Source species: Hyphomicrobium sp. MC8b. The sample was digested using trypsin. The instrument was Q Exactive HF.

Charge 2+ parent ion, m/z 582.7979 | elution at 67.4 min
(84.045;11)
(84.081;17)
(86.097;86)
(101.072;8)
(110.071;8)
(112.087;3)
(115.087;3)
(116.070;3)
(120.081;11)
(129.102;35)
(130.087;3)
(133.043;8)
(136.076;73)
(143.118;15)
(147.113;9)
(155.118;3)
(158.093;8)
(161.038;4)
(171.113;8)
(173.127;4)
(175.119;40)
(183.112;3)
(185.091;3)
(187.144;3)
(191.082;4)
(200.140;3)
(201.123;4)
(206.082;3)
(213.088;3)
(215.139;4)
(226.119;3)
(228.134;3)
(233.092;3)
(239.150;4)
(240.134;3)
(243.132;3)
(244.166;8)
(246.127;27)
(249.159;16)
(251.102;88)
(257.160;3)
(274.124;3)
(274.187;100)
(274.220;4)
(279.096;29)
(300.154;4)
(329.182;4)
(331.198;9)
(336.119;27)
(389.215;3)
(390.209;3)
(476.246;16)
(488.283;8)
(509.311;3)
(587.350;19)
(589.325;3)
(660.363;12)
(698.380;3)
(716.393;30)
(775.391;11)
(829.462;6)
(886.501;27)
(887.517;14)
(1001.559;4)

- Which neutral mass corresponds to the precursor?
  The calculation (m/z − 1.00728) × 2 returns 1163.581 Da.

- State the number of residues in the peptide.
  Residues: 10.

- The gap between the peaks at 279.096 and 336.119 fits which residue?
  A gap of 57.023 fits glycine (G), residue mass 57.021.

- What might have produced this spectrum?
  DYGLEVVDVR
Chance of being right: 99%

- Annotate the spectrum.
  274.187 y2 | 251.102 a2 | 86.097 immonium L/I | 136.076 immonium Y | 175.119 y1 | 716.393 y6 | 279.096 b2 | 336.119 b3 | 886.501 y8 | 587.350 y5 | 143.118 int GL-CO | 84.045 immonium E-H2O | 171.113 int GL | 488.283 y4 | 158.093 y1-NH3 | 215.139 int LE-CO | 300.154 int GLE | 389.215 y3 | 698.380 y6-H2O | 112.087 immonium R-NH3 | 243.132 int LE | 257.160 y2-NH3

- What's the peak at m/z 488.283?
  m/z 488.283 is identified as y4, representing the last 4 residues (VDVR), charge 1+.

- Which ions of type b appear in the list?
  b2 and b3.